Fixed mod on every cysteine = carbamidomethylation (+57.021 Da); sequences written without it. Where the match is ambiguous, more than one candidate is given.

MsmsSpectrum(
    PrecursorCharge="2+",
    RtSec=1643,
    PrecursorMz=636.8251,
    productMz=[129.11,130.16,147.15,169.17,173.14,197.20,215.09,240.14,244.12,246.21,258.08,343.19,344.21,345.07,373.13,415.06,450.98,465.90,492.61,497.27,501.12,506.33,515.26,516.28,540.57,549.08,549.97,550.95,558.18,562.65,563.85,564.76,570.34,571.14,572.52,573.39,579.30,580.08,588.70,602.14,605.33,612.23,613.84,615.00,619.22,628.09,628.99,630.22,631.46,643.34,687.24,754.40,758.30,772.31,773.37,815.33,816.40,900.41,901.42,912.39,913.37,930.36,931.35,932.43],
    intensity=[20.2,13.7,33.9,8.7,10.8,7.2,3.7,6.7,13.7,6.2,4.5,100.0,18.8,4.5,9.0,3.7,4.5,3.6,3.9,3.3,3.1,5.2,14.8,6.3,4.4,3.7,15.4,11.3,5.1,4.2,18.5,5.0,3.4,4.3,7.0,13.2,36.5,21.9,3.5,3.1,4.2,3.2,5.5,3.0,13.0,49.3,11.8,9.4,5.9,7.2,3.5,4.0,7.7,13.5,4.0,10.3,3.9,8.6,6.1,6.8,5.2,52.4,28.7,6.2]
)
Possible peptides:
* DGAEKEKGDPVK, 0.99
Precursor mass error: -0.1 ppm
Matched intensity: 65%
Precursor neutral mass: 1271.636 Da
Fragment assignments:
  129.11 y1-H2O
  147.15 y1
  173.14 b2
  244.12 b3
  246.21 y2
  343.19 y3
  373.13 b4
  497.27 y5-H2O
  501.12 b5
  515.26 y5
  516.28 y5 isotope
  563.85 b11++
  579.30 y11++
  612.23 b6-H2O
  628.09 parent-H2O++
  643.34 y6
  754.40 y7-H2O
  758.30 b7
  772.31 y7
  773.37 y7 isotope
  815.33 b8
  816.40 b8 isotope
  900.41 y8
  901.42 y8 isotope
  912.39 b9-H2O
  930.36 b9
  931.35 b9 isotope

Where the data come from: Proteolytic enzyme: trypsin. Fragmentation mode: HCD. Fragment m/z values are accurate only to about 0.5.